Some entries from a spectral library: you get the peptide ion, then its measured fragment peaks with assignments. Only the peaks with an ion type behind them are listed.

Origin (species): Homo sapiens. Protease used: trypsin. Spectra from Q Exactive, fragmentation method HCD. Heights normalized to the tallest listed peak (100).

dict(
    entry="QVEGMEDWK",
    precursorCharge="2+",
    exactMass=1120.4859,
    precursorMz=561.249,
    ions={84.04: (42, "imm(E-H2O)"), 84.08: (41, "imm(K-NH3)"), 101.07: (40, "a1"), 102.05: (45, "imm(E)"), 104.05: (23, "imm(M)"), 129.10: (54, "y1-H2O"), 130.09: (31, "y1-NH3"), 147.11: (61, "y1"), 159.09: (49, "imm(W)"), 200.14: (61, "a2"), 210.12: (27, "b2-H2O"), 211.11: (32, "b2-NH3"), 228.13: (14, "b2"), 316.16: (19, "y2-NH3"), 333.19: (100, "y2"), 339.16: (12, "b3-H2O"), 340.15: (11, "b3-NH3"), 448.22: (23, "y3"), 552.24: (17, "precursor-H2O^2"), 559.24: (11, "y4-H2O"), 577.26: (22, "y4"), 765.32: (39, "y6"), 771.30: (36, "b7-H2O"), 876.35: (16, "y7-H2O"), 894.36: (34, "y7")}
)
P(correct): 99%